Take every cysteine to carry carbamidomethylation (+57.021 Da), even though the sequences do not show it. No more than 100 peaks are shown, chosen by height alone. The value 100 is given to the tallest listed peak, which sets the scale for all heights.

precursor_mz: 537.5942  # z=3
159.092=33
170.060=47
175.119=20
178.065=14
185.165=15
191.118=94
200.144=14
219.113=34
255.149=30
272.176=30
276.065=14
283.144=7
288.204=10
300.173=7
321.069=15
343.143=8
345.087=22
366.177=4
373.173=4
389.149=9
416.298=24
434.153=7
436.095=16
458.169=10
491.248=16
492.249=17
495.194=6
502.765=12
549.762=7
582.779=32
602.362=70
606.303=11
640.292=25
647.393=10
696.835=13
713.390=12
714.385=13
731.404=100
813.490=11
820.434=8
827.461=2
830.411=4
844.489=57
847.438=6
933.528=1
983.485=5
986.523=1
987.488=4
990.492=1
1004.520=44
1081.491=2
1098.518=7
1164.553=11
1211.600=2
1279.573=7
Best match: AFLDCCIEGEKLR, 0.99
Molecular formula: C68H111N19O22S2 | Calculated mass: 1609.7592 Da | Mass error: +0.9 ppm | Explained intensity: 64% | Bond coverage: 10 of 12 | Species: Salmo salar | Precursor neutral mass: 1609.761 Da
Annotation: y1 175.119; a2 191.118; b2 219.113; internal DC 276.065; y2 288.204; internal CC 321.069; internal LDC 389.149; y3 416.298; internal CCI 434.153; internal DCC 436.095; y8++ 502.765; y9++ 582.779; y5 602.362; y10++ 640.292; y11++ 696.835; y6-H2O 713.390; y6-NH3 714.385; y6 731.404; y7-NH3 827.461; y7 844.489; y8-NH3 987.488; y8 1004.520; y9 1164.553; y10 1279.573
Likely interfering peptide: WLVLDHNQITNEK (3+), giving b2 300.173; y4 491.248; y8 983.485; y9 1098.518; y10 1211.600

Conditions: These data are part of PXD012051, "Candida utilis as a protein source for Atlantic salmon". The specimen is from Salmo salar. Sample details: material: blood plasma. The digest was prepared with trypsin. Run on Q Exactive.